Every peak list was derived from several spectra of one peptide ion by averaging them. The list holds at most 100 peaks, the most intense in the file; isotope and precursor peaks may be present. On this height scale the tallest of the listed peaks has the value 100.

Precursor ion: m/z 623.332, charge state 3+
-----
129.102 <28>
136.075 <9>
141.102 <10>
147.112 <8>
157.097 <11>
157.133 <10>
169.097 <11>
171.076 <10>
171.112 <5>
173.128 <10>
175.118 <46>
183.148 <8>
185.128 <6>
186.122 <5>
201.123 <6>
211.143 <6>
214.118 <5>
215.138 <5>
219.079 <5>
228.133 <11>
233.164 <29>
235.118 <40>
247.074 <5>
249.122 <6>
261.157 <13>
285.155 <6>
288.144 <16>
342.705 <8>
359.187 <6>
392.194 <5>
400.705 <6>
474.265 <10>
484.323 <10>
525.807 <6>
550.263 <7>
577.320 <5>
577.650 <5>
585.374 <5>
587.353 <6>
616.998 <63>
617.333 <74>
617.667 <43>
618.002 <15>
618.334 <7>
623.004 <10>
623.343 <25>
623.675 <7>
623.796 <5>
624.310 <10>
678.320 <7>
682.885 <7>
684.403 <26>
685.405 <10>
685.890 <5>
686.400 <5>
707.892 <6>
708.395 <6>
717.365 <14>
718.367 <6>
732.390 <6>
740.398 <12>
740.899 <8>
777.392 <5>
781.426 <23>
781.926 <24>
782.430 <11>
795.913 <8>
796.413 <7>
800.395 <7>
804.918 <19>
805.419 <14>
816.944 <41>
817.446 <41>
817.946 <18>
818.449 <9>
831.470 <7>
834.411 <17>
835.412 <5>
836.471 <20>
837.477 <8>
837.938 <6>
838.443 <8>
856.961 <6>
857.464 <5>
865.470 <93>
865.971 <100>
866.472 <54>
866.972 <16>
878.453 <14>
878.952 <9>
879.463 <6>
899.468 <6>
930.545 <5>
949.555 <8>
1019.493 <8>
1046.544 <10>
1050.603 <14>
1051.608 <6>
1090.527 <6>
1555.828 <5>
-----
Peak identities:
175.118 → y1 +R
474.265 → y4 +IAD
587.353 → y5 +I
684.403 → y6 +P
342.705 → y6++
1046.544 → y9 +DVF[Deamidated]
708.395 → y12++ +VNR
781.926 → y13++ +F
577.650 → y15+++ +PA
235.118 → b2 +HP
856.961 → y15-H2O++
288.144 → b3-H2O
1019.493 → b9-NH3
781.426 → b14-NH3++
838.443 → b15-H2O++
685.405 → y6 iso1
686.400 → y6 iso2
782.430 → y13++ iso1
857.464 → y15-H2O++ iso1
Assignment: HPAFVNRDVF[Deamidated]PIIADR
Chance of being right: 0.99
Next best: none close
Mods: deamidation on F10; Molecular formula: C86H130N24O23; Explained intensity: 19%; Source protein: N5-carboxyaminoimidazole ribonucleotide synthase (purK, P09029); Residues: 65-80; Species: Escherichia coli; Order taken from the database: V5-R7, D8-F10, I13-D15

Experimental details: Origin (species): Escherichia coli. These are HCD spectra.